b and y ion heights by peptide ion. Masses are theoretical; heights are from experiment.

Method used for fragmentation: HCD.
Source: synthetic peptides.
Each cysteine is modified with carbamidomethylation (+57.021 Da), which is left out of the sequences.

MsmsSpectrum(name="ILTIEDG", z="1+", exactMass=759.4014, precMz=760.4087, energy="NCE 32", mz=[191.066, 227.175, 320.109, 328.223, 433.193, 441.307, 534.241, 570.350, 647.325], y=[50, 699, 237, 999, 100, 50, 50, 25, 25], assignment=["y2", "b2", "y3", "b3", "y4", "b4", "y5", "b5", "y6"])

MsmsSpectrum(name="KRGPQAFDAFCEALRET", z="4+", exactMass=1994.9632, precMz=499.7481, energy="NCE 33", mz=[120.066, 259.650, 295.169, 319.690, 393.224, 405.209, 439.705, 450.738, 486.257, 518.293, 559.791, 567.336, 583.295, 589.330, 626.309, 638.373, 639.806, 704.327, 718.373, 785.442, 878.404, 900.469, 971.506, 1118.574], y=[959, 10, 30, 50, 150, 200, 70, 390, 999, 450, 360, 60, 30, 619, 20, 80, 70, 110, 450, 40, 150, 40, 50, 10], assignment=["y1", "y4++", "y5++", "b6++", "b7++", "y3", "y7++", "b8++", "b9++", "y4", "b10++", "b5", "b15+++", "y5", "b16+++", "b6", "b11++", "b12++", "y6", "b7", "y7", "b8", "b9", "b10"])

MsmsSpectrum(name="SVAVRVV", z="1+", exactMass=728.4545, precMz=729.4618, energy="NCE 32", mz=[187.108, 217.155, 258.145, 357.213, 373.256, 472.324, 513.314, 543.361, 612.383], y=[190, 50, 899, 280, 140, 70, 999, 60, 340], assignment=["b2", "y2", "b3", "b4", "y3", "y4", "b5", "y5", "b6"])